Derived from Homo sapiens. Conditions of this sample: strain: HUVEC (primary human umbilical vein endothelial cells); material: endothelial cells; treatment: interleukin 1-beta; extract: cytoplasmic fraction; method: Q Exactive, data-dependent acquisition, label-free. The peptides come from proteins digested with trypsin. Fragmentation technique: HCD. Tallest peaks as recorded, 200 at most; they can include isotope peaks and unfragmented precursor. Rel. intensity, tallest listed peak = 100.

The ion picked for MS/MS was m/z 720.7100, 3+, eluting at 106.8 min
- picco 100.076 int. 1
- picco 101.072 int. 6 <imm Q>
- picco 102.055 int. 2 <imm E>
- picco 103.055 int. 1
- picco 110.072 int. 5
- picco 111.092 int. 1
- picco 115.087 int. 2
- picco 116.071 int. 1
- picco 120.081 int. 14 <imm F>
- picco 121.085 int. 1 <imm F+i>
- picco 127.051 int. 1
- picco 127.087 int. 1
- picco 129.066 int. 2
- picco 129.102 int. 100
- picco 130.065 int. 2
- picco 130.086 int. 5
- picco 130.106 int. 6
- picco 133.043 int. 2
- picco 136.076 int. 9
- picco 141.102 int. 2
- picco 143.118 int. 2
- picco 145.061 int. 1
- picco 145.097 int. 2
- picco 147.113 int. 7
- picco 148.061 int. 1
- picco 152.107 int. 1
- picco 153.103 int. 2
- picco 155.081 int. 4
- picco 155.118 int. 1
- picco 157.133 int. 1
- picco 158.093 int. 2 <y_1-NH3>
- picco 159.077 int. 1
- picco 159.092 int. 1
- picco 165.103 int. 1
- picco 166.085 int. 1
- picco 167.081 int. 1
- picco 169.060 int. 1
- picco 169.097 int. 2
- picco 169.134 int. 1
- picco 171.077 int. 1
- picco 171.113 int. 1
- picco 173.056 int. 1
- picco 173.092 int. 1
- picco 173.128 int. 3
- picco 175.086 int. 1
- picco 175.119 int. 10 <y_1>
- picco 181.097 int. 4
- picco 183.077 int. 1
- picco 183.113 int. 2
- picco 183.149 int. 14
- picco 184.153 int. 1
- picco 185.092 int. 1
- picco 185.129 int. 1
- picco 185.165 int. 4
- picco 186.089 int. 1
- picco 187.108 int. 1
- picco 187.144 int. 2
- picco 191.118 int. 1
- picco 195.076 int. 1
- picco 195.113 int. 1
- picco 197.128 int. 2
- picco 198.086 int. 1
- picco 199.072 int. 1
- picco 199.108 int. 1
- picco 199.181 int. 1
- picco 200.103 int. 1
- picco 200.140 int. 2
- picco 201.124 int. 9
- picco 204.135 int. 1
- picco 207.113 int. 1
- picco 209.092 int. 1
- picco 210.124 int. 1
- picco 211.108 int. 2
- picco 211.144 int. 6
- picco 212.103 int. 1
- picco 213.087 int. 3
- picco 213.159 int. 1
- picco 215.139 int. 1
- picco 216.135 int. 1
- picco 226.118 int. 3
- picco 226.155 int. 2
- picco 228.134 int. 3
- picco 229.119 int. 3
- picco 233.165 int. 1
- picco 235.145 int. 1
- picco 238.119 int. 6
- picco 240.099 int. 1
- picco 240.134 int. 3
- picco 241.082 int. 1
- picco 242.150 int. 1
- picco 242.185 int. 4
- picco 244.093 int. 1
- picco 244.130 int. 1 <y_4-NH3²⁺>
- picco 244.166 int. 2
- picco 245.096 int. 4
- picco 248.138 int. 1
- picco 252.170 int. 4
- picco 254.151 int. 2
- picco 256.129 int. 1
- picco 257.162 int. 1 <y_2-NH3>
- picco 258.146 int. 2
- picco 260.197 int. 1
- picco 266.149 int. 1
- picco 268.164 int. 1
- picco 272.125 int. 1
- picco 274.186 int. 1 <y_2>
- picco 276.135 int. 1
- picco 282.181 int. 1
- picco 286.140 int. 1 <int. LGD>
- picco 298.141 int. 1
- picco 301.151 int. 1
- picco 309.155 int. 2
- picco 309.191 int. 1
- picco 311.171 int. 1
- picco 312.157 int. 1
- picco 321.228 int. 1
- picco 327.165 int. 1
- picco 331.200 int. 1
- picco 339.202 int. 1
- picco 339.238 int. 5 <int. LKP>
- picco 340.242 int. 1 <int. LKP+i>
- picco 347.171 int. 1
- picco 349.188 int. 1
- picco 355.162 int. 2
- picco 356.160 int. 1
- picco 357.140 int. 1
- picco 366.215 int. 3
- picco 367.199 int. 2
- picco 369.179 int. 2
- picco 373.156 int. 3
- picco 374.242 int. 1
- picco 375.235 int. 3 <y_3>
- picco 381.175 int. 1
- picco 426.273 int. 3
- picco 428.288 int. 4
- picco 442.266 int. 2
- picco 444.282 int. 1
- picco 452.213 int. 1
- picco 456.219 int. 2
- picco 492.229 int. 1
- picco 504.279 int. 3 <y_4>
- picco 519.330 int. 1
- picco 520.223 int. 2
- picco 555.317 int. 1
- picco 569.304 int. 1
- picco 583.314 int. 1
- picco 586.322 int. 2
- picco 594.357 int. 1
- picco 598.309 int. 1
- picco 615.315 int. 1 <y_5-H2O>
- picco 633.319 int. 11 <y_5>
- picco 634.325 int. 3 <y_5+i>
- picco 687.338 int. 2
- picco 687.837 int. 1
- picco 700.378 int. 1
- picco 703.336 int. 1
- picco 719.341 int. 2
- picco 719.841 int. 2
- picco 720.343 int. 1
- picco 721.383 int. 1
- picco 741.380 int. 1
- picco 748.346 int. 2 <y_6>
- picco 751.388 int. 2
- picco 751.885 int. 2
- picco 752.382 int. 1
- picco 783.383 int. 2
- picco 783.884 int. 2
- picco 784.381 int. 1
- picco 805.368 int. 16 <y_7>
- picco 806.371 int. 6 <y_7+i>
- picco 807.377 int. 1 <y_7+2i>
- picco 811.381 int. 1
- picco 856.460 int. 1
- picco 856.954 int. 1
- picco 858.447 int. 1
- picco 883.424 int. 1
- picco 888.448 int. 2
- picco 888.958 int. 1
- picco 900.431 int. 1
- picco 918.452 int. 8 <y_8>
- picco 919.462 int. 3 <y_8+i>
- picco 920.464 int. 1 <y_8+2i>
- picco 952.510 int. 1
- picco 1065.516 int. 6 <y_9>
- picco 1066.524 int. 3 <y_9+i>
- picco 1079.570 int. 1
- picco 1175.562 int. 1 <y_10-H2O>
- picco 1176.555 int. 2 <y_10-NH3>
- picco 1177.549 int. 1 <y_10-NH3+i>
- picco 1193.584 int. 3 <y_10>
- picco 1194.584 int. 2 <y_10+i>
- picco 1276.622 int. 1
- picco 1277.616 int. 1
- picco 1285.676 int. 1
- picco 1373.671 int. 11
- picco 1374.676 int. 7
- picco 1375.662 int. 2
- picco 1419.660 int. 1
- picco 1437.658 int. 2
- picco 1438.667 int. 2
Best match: [Acetyl]-ELKPTKPMQFLGDEETVR
Certainty: high
Modified residues: acetylation on the N-terminus
Formula: C95H154N24O31S
Monoisotopic mass: 2159.0933 Da
Precursor error: +6.9 ppm
Share of listed intensity explained: 24%
Neutral mass: 2159.108 Da
Order not shown by the fragments: E1-M8